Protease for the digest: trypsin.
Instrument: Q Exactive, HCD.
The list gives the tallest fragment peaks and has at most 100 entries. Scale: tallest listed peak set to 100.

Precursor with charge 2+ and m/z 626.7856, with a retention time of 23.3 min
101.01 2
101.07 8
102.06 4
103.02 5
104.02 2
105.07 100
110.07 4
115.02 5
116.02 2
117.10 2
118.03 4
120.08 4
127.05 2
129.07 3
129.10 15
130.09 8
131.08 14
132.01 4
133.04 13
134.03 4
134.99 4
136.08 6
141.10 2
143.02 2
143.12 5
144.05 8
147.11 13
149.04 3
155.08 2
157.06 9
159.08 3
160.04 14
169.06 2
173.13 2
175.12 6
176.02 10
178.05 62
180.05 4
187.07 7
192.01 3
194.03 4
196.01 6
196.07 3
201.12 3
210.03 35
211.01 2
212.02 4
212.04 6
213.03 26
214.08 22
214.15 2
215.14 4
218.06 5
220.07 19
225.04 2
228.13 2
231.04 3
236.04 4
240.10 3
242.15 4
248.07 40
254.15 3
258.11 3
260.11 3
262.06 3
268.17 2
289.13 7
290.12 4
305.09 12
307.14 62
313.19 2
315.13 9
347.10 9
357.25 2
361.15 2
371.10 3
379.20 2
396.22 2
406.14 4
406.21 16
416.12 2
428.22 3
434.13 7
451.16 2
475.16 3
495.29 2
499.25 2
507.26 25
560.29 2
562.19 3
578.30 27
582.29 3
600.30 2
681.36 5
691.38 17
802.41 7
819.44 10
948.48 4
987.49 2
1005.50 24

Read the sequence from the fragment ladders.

For the precursor at m/z 626.7856 in charge state 2+, the neutral mass is 1251.557 Da.

y series from the C-terminal end, starting value H2O + H+ (19.018):
y1 147.11: +128.09 = K
y2 307.14: +160.03 = C(+57.02)
y3 406.21: +99.07 = V
y4 507.26: +101.05 = T
y5 578.30: +71.04 = A
y6 691.38: +113.08 = L/I
y7 819.44: +128.06 = Q
y8 948.48: +129.04 = E
y9 1005.50: +57.02 = G
Whole peptide (MH+) minus the last y ion: 247.06 = tentatively C(+57.02) + S, order unknown

Starting from a proton (1.007), the b series reads from the N-terminus:
b2 248.07: +247.06 = tentatively C(+57.02) + S, order unknown
b3 305.09: +57.02 = G
b4 434.13: +129.04 = E
b5 562.19: +128.06 = Q

What the steps support is [247.06 Da]GEQLATVC[Carbamidomethyl]K; they leave the rest open. Any L could be I.

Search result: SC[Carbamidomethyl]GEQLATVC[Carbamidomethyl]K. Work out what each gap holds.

SC[Carbamidomethyl] weighs 247.063, for the gap of 247.06.
Its calculated mass is 1251.559 Da, and the precursor gives 1251.557.

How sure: almost certain
Annotated peaks:
Imm-Q	101.07
Imm-E	102.06
y(1)-H2O	129.10
y(1)-NH3	130.09
Imm-C(cam)	133.04
y(1)	147.11
a(2)	220.07
b(2)	248.07
y(2)-H2O	289.13
y(2)-NH3	290.12
b(3)	305.09
y(2)	307.14
int. QLA	313.19
int. GEQ	315.13
int. C[Carbamidomethyl]GE	347.10
int. TVC[Carbamidomethyl]	361.15
a(4)	406.14
y(3)	406.21
b(4)-H2O	416.12
int. GEQL	428.22
b(4)	434.13
int. C[Carbamidomethyl]GEQ	475.16
y(4)	507.26
y(5)-H2O	560.29
b(5)	562.19
y(5)	578.30
y(6)	691.38
y(7)-NH3	802.41
y(7)	819.44
y(8)	948.48
y(9)-H2O	987.49
y(9)	1005.50